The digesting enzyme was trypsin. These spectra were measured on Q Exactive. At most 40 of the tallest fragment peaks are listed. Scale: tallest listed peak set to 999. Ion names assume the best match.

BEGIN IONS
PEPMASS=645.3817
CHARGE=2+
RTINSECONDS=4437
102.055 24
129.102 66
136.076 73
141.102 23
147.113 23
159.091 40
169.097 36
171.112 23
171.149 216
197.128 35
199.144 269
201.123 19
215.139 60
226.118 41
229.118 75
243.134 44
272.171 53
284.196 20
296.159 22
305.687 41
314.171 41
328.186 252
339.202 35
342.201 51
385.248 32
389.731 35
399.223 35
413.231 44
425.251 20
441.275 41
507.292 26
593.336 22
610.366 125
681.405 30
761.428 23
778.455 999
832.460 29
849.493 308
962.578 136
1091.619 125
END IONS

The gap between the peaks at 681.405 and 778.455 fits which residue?
Between the peaks lies a gap of 97.050, matching proline (P), for which the residue mass is 97.053.

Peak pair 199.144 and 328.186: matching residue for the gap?
Taking the difference yields 129.042, in agreement with glutamate (E), residue mass 129.043.

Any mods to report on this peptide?
No modification to report.

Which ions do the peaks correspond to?
102.055 imm(E), 141.102 int. AP-CO, 169.097 int. AP, 171.149 a2, 199.144 b2, 201.123 int. VE-CO, 215.139 int. EI-CO, 226.118 int. PQ, 229.118 int. VE, 243.134 int. EI, 272.171 y2, 296.159 int. EIA-H2O, 314.171 int. EIA, 328.186 b3, 339.202 int. PQL, 342.201 int. VEI, 389.731 y7++, 425.251 y8++, 441.275 b4, 507.292 int. PAPQL, 593.336 y5-NH3, 610.366 y5, 681.405 y6, 761.428 y7-NH3, 778.455 y7, 832.460 y8-NH3, 849.493 y8, 962.578 y9, 1091.619 y10

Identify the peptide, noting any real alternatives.
VVEIAPAPQLPR [0.99]

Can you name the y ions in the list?
y2, y5, y6, y7, y8, y9 and y10.

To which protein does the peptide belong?
pyruvate carboxylase (MEDL_25754, A0A8S3RTJ0), residues 289 to 300.

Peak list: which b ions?
b2, b3 and b4.

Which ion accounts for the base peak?
The ion observed at m/z 778.455 is y7. It represents the last 7 residues (PAPQLPR), charge 1+.